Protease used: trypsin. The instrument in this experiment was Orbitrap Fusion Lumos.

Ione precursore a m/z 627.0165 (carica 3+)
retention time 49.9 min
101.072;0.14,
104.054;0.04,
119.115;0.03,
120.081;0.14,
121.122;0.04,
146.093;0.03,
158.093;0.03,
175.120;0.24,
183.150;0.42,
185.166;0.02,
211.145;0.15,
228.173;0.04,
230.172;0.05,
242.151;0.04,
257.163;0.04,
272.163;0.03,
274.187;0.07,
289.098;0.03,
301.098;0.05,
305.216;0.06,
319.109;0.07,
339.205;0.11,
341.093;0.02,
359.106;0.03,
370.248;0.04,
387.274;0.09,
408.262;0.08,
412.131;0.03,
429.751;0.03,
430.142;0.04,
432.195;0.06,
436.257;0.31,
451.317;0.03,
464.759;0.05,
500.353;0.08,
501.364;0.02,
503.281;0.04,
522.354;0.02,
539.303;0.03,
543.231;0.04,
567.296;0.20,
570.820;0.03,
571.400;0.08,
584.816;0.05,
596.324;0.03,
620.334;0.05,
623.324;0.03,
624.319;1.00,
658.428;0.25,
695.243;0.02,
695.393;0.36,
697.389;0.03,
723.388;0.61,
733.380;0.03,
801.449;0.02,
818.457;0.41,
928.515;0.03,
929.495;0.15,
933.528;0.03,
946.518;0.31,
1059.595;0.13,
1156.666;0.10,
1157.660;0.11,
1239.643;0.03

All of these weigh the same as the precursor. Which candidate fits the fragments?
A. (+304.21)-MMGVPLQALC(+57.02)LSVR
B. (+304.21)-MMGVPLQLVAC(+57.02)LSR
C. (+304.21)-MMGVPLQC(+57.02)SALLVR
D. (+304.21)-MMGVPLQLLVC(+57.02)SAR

Selected: C, (+304.21)-MMGVPLQC(+57.02)SALLVR.

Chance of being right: 99%
Annotation: 175.120: y(1); 274.187: y(2); 387.274: y(3); 500.353: y(4); 571.400: y(5); 658.428: y(6); 818.457: y(7); 946.518: y(8); 1059.595: y(9); 1156.666: y(10); 436.257: b(1); 567.296: b(2); 624.319: b(3); 723.388: b(4); 933.528: b(6); 158.093: y(1)-17; 257.163: y(2)-17; 370.248: y(3)-17; 928.515: y(8)-18; 929.495: y(8)-17; 464.759: y(8)-18^2+; 408.262: a(1); 539.303: a(2); 596.324: a(3); 695.393: a(4); 183.150: int(PL-28); 211.145: int(PL); 242.151: int(LQ); 272.163: int(SAL); 289.098: int(QC(+57.02)); 301.098: int(C(+57.02)SA-18); 319.109: int(C(+57.02)SA); 339.205: int(PLQ); 432.195: int(C(+57.02)SAL); 101.072: imm. Q; 104.054: imm. M; 305.216: cleaved tag; 1157.660: y(10) iso1